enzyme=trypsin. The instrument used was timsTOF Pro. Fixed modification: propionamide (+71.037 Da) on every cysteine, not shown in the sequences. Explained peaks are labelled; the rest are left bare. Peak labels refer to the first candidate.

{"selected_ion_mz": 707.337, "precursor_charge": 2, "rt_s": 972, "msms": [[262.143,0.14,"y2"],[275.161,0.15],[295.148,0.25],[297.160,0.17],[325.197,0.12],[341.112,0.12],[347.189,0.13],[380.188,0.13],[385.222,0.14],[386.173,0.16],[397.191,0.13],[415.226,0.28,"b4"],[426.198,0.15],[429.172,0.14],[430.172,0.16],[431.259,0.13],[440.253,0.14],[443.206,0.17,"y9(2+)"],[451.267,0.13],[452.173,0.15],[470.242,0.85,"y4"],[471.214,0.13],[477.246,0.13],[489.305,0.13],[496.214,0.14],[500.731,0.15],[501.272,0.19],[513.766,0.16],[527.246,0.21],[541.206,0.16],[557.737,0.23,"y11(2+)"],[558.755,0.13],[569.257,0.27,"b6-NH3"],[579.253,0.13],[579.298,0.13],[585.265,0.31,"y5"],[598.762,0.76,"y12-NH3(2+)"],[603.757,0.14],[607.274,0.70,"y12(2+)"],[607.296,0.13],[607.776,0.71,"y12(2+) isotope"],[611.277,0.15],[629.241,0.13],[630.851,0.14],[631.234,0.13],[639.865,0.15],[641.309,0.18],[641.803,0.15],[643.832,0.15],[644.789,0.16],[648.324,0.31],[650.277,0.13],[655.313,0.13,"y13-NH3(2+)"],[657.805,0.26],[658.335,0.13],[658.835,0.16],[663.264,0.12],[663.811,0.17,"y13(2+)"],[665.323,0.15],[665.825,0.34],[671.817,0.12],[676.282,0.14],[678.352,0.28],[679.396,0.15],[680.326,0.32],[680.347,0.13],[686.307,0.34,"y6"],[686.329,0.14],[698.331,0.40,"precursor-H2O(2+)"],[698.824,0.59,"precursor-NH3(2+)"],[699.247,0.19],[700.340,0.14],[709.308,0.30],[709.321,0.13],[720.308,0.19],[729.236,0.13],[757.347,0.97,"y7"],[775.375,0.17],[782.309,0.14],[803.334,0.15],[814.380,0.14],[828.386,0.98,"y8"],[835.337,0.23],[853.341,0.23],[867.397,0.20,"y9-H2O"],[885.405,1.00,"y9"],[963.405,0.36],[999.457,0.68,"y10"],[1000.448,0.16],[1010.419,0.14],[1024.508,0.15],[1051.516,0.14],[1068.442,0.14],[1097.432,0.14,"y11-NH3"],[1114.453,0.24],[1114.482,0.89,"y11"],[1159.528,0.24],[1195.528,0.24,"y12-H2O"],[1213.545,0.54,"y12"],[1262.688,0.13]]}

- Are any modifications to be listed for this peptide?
  No, there is none to report.

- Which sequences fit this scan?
  SLVDNGAATDHADK
How sure: 99%
Close rivals: none close

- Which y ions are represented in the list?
  y2, y4, y5, y6, y7, y8, y9, y10, y11, y12 and y13.

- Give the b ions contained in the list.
  b4.

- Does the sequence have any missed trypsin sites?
  No site was missed.